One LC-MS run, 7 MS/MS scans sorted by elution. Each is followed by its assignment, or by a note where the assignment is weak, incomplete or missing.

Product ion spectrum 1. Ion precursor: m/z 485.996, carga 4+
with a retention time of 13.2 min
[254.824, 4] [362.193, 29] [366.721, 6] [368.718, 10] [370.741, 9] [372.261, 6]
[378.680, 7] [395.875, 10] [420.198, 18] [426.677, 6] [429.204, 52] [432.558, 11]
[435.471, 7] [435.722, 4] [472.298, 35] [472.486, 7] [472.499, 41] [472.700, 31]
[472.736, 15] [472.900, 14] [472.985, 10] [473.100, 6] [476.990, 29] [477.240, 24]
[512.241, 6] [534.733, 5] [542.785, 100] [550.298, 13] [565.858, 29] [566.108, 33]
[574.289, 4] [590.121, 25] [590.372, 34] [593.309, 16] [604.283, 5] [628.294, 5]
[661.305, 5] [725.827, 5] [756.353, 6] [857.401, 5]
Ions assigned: y10^3 = 362.193 | y3 = 372.261 | b8^2 = 378.680 | y11^3 = 395.875 | b9-H2O^2 = 420.198 | b9^2 = 429.204 | b11-H2O^2 = 512.241 | y10^2 = 542.785 | y11^2 = 593.309 | b13-H2O^2 = 604.283 | b6 = 628.294 | b14-H2O^2 = 661.305 | b15-H2O^2 = 725.827 | b8 = 756.353 | b9 = 857.401
Putative peptide: SPKAEDGATPSPSNETPKK 60%; anything else 40%

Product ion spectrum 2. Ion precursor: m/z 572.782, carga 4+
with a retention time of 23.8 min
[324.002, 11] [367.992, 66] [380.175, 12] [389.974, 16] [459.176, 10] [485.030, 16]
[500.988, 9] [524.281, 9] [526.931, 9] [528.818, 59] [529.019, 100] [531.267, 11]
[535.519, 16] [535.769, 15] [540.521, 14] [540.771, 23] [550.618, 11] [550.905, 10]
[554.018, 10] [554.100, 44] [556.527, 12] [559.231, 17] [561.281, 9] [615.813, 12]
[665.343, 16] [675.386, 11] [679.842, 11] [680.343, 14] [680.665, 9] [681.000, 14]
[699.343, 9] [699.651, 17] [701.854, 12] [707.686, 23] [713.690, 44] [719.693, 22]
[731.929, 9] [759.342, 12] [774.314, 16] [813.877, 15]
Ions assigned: y13^3 = 524.281 | y18^4 = 540.521 | y18^4 isotope = 540.771 | y11^2 = 679.842 | y11^2 isotope = 680.343 | b17^3 = 680.665 | b17^3 isotope = 681.000 | b12^2 = 701.854 | b18^3 = 713.690
Putative peptide: EMRDGEVIKESKQEHKDVM 90%
Formula: C94H158N28O34S2 | Bond coverage: 6 of 18 | Taxon: Homo sapiens

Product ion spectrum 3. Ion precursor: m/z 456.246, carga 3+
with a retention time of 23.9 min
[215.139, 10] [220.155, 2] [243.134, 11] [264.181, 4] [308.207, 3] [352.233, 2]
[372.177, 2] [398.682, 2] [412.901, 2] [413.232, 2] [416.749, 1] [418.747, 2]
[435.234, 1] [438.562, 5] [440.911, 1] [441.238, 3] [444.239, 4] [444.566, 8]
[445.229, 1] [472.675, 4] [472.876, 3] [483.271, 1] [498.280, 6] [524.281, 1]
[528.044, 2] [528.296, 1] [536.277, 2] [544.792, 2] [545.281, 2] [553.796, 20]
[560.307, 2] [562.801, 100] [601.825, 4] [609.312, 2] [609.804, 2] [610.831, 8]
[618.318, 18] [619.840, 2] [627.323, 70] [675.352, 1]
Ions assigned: a2 = 215.139 | b2 = 243.134 | b3 = 372.177 | y7^2 = 416.749 | y8^2 = 498.280 | y9-H2O^2 = 553.796 | b9^2 = 560.307 | y9^2 = 562.801 | b10-H2O^2 = 601.825 | b10^2 = 610.831 | y10-H2O^2 = 618.318 | y10^2 = 627.323
Putative peptide: LEEYTKKLNTQ 99%
Formula: C60H99N15O21 | Bond coverage: 6 of 10 | Taxon: Homo sapiens

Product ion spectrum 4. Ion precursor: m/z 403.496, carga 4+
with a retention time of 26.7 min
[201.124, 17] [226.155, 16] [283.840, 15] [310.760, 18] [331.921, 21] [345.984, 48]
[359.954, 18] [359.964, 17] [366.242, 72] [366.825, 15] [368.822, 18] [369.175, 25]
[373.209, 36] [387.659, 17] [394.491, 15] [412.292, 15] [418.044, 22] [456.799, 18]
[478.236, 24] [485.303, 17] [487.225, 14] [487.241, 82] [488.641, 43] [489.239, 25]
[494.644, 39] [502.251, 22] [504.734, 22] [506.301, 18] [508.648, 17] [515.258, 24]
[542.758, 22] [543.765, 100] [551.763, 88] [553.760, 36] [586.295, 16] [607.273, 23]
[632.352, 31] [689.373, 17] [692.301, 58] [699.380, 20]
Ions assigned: y10^3 = 366.242 | y3 = 373.209 | internal KALV = 412.292 | y8^2 = 456.799 | b14^3 = 488.641 | b10^2 = 506.301 | y14^3 = 508.648 | b5 = 515.258 | b6 = 586.295 | b7 = 699.380
Putative peptide: SARAEAIKALVKPKE 99%
Formula: C71H127N21O21 | Bond coverage: 7 of 14 | Taxon: Homo sapiens

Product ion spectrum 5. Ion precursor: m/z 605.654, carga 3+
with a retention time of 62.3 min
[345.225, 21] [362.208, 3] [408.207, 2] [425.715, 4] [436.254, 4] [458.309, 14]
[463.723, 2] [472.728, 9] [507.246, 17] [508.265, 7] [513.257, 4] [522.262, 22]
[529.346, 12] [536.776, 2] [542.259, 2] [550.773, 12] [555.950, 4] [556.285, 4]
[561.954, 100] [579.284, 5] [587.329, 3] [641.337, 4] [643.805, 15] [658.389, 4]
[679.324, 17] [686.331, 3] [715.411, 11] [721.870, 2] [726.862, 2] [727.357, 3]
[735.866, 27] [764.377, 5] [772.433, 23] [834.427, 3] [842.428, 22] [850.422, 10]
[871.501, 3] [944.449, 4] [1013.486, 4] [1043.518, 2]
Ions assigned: b7^2 = 408.207 | y4 = 458.309 | b9-H2O^2 = 513.257 | b9^2 = 522.262 | y5 = 529.346 | b10^2 = 579.284 | b11^2 = 643.805 | y6 = 658.389 | b12^2 = 679.324 | b14^2 = 764.377 | y7 = 772.433 | b9 = 1043.518
Putative peptide: EDMIRLGDLNEAGILR 90%
Formula: C76H131N23O26S | Bond coverage: 6 of 15 | Taxon: Homo sapiens

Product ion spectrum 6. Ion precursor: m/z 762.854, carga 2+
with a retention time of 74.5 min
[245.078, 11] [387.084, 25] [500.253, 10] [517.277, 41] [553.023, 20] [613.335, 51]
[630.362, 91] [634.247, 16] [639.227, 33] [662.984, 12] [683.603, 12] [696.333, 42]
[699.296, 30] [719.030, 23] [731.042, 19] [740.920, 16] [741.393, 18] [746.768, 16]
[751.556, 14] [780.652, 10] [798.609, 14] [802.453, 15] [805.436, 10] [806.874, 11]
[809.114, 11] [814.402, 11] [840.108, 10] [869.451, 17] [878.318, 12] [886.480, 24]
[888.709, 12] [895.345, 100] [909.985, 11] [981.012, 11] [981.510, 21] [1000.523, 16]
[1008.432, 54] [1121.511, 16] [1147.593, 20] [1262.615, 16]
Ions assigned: y2-H2O = 245.078 | b5-NH3 = 500.253 | b5 = 517.277 | b6-NH3 = 613.335 | b6 = 630.362 | y5 = 639.227 | b7-NH3 = 741.393 | b8-NH3 = 869.451 | y7-NH3 = 878.318 | b8 = 886.480 | y7 = 895.345 | b9 = 1000.523 | y8 = 1008.432 | y9 = 1121.511 | b10 = 1147.593 | b11 = 1262.615
Putative peptide: AANFLLQQNFDED 99%
Formula: C67H97N17O24 | Bond coverage: 7 of 12 | Taxon: Homo sapiens

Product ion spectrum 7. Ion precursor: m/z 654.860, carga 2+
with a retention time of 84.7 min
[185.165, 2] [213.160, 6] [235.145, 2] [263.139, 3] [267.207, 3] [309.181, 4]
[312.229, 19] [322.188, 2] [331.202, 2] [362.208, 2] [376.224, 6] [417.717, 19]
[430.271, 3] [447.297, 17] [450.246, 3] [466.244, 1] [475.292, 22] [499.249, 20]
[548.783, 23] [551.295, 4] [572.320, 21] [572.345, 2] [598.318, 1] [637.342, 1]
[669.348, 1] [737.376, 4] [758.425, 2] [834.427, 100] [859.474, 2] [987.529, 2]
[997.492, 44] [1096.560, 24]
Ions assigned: nothing assigned
Putative peptide: unidentified

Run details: The sample is from Homo sapiens. Pilot peptidomic study of the low molecular mass (<10 kDa) fraction of ultrasonic surgical aspirator (CUSA) fluid from newly diagnosed and recurrent glioblastoma. Fluid was pooled by tumor state and collection zone: tumor core, the 5-ALA fluorescent periphery and the non-fluorescent periphery. Each of the six pools was analysed intact by LC-MS in technical triplicate. Recorded for this sample: material: CUSA fluid from 5-ALA positive periphery; clinical group: newly diagnosed glioblastoma; extract: <10 kDa filtrate, intact peptides (FASP); pooling: pooled across patients. The peptides were analyzed without enzymatic digestion. Run on LTQ Orbitrap Elite.